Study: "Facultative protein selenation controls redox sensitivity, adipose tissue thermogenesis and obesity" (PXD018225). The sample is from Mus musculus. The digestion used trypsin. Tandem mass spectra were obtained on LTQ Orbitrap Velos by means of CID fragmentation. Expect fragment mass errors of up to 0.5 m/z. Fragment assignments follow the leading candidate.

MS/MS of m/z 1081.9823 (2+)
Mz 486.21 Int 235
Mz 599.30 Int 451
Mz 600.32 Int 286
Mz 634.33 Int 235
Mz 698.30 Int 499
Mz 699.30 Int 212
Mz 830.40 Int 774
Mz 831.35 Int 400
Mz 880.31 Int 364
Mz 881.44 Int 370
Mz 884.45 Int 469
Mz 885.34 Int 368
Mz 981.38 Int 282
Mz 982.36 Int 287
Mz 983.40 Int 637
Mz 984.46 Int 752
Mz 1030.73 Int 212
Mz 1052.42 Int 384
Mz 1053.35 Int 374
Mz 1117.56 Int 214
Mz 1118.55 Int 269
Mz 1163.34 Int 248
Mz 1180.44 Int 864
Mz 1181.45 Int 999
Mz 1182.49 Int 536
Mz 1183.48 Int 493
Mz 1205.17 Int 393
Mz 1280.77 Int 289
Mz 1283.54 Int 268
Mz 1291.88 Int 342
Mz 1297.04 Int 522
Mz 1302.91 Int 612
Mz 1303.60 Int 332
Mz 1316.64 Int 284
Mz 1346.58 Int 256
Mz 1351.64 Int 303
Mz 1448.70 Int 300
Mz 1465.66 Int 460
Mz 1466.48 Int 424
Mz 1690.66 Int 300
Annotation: y6 at 880.31, y7 at 981.38, y8 at 1052.42, y9 at 1180.44, y12 at 1465.66, b4 at 486.21, b5 at 599.30, b6 at 698.30, b8 at 884.45, b9 at 983.40, b12 at 1283.54, b6 iso1 at 699.30, y12 iso1 at 1466.48
Assignment: C[Nethylmaleimide]AEGLVDAVQATDQYC[Nethylmaleimide]AR, highly likely, 90%
PTMs: N-ethylmaleimide on C1 and N-ethylmaleimide on C16 | Intensity explained: 34% | Measured neutral mass: 2161.950 Da